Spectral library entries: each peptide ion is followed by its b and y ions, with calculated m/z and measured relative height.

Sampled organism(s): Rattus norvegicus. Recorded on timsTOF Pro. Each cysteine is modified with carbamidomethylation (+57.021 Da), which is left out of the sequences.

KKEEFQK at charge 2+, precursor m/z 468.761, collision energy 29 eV
275.171	64	y_2
386.240	73	b_3
422.240	40	y_3
551.282	38	y_4
662.351	31	b_5
680.325	86	y_5
790.409	35	b_6
808.420	100	y_6

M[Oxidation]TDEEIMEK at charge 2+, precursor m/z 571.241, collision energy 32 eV
276.155	75	y_2
407.196	100	y_3
520.280	73	y_4
622.203	13	b_5
649.323	68	y_5
735.287	74	b_6
778.365	60	y_6
893.392	26	y_7
994.440	44	y_8

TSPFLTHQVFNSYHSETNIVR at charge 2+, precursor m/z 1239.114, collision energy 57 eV
602.362	96	y_5
731.405	54	y_6
818.437	100	y_7
912.457	62	b_8
1011.526	85	b_9
1205.591	54	y_10

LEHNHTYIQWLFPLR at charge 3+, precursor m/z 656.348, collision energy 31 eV
494.236	18	b_4
504.749	69	b_8^2
645.408	100	y_5
732.342	19	b_6
831.488	40	y_6
959.546	31	y_7

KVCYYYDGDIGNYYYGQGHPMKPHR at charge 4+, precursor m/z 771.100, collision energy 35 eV
276.136	25	b_4^2
388.201	29	b_3
409.231	55	y_3
439.199	40	b_6^2
525.224	53	b_8^2
544.283	62	y_9^2
551.265	28	b_4
572.793	60	y_10^2
582.737	66	b_9^2
639.279	36	b_10^2
654.325	100	y_11^2
668.366	58	y_5
714.328	34	b_5
735.857	54	y_12^2
765.419	57	y_6
806.343	35	b_13^2
817.388	58	y_13^2
874.410	53	y_14^2
877.391	16	b_6
902.920	79	y_15^2
959.462	58	y_16^2
959.499	52	y_8
992.418	29	b_7
1049.440	62	b_8
1103.000	58	y_19^2
1164.467	59	b_9
1184.532	42	y_20^2
1277.551	45	b_10
1448.615	25	b_12

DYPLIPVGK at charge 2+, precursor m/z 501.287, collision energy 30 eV
204.134	23	y_2
279.098	22	b_2
303.203	24	y_3
376.150	20	b_3
400.255	50	y_4
489.234	5	b_4
513.340	49	y_5
626.424	36	y_6
699.371	7	b_6
723.476	100	y_7

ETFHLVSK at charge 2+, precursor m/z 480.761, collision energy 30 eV
234.145	83	y_2
333.213	29	y_3
446.297	100	y_4
515.225	75	b_4
583.356	41	y_5
628.309	56	b_5
727.377	72	b_6
730.425	72	y_6
814.409	16	b_7
831.472	57	y_7

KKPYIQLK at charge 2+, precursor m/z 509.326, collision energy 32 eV
260.197	30	y_2
388.255	12	y_3
501.340	21	y_4
630.397	22	b_5
664.403	17	y_5
758.456	24	b_6
761.456	100	y_6
871.540	9	b_7
889.551	23	y_7

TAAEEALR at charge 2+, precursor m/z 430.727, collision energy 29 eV
288.203	29	y_2
359.240	23	y_3
373.172	24	b_4
488.283	31	y_4
617.325	28	y_5
688.362	100	y_6
759.400	36	y_7

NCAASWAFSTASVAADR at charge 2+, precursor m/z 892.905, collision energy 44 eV
275.081	42	b_2
290.146	36	y_2
346.118	88	b_3
361.183	67	y_3
417.155	50	b_4
432.220	40	y_4
504.187	46	b_5
531.289	53	y_5
618.321	31	y_6
689.358	29	y_7
690.266	100	b_6
761.304	20	b_7
790.405	21	y_8
877.437	94	y_9
908.372	28	b_8
995.404	13	b_9
1024.506	54	y_10
1095.543	37	y_11
1096.452	51	b_10
1281.622	27	y_12
1368.654	24	y_13
1495.663	16	b_15

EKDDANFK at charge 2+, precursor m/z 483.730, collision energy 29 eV
408.224	21	y_3
479.261	87	y_4
488.199	73	b_4
594.288	35	y_5
709.315	59	y_6
837.410	100	y_7

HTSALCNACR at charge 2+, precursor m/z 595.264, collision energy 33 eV
239.114	22	b_2
335.150	23	y_2
397.183	29	b_4
406.187	28	y_3
510.267	27	b_5
520.230	33	y_4
670.298	21	b_6
680.260	30	y_5
793.344	28	y_6
855.378	18	b_8
864.381	23	y_7
951.414	100	y_8
1015.408	26	b_9
1052.461	48	y_9